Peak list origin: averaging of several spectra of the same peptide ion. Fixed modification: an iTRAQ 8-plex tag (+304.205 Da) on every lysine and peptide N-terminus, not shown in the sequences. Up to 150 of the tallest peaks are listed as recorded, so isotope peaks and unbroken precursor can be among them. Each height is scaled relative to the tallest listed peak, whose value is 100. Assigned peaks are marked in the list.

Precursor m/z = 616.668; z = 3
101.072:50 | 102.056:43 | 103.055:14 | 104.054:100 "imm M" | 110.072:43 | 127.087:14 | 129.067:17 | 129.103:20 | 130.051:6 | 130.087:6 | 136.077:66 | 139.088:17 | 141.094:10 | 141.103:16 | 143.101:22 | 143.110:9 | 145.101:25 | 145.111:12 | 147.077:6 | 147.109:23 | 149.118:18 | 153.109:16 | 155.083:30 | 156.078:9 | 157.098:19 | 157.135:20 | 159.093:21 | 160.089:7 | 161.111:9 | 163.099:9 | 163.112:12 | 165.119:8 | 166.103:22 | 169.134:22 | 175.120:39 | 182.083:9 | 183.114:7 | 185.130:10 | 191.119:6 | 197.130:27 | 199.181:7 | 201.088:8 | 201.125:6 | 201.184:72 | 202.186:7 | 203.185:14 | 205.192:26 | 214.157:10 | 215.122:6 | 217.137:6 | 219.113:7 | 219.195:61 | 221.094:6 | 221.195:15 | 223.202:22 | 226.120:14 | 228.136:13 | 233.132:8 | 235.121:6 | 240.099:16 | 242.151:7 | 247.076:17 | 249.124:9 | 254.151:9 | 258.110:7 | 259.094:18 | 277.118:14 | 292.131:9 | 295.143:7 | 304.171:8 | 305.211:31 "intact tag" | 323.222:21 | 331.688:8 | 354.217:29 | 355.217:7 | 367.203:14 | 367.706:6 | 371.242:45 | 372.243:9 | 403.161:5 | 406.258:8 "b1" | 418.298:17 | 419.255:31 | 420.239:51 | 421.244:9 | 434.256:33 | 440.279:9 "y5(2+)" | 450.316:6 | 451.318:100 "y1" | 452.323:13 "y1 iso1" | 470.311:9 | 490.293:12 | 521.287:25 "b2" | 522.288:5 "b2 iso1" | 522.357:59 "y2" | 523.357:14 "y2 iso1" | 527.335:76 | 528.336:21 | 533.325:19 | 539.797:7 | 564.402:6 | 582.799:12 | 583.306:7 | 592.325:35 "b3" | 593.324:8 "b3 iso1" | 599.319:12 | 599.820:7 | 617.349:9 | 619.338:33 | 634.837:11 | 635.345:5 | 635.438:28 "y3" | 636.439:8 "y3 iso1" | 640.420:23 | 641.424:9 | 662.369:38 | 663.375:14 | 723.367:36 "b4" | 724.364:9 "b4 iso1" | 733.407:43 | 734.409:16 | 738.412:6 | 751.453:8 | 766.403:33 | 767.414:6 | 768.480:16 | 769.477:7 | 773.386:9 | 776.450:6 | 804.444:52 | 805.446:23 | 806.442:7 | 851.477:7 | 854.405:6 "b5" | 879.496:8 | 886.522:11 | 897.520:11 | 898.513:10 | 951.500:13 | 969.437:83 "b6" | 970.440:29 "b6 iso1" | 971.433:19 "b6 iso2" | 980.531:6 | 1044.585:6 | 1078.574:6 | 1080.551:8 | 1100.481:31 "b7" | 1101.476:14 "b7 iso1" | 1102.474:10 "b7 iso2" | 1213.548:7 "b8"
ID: TDAMMDMLLAK
Estimated confidence: very high
PTMs: only the fixed ones
Formula: C65[13C]14H138N18[15N]2O23S3
Monoisotopic mass: 1846.9816 Da
Share of listed intensity explained: 25%
Order taken from the database: none

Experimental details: Organism of origin: Escherichia coli. Method used for fragmentation: HCD.